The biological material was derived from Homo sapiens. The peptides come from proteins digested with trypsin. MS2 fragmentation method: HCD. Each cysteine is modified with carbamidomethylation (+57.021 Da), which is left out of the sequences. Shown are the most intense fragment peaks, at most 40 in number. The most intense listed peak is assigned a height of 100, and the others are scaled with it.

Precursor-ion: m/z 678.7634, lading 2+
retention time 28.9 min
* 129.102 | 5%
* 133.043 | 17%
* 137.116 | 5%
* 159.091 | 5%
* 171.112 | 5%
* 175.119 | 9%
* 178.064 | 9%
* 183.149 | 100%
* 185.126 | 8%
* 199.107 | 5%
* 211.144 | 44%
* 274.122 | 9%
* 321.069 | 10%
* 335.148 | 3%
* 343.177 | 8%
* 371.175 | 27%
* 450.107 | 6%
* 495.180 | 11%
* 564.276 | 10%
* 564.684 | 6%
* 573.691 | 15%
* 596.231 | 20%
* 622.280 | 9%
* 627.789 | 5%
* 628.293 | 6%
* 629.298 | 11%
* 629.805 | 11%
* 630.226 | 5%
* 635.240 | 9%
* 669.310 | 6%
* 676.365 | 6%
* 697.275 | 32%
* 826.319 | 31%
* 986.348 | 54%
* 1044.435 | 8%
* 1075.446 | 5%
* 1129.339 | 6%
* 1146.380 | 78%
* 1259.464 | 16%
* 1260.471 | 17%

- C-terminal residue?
  Residue: arginine (R).

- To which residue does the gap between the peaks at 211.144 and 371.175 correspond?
  The gap comes to 160.031. The residue that fits is cysteine (C) with carbamidomethylation, residue mass 160.031.

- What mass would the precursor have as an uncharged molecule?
  Neutral mass = 2 × (m/z − 1.00728) = 1355.512 Da.

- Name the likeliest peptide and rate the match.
  PLCCQ[+0.9840]TTCCR [0.99]

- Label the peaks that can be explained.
  175.119 = y1; 335.148 = y2; 495.180 = y3; 596.231 = y4; 697.275 = y5; 826.319 = y6; 986.348 = y7; 1146.380 = y8; 573.691 = y8(2+); 1259.464 = y9; 211.144 = b2; 371.175 = b3; 564.684 = y8-H2O(2+); 183.149 = a2; 343.177 = a3; 274.122 = LC internal; 321.069 = CC internal; 133.043 = Imm-C(cam); 1260.471 = y9 isotope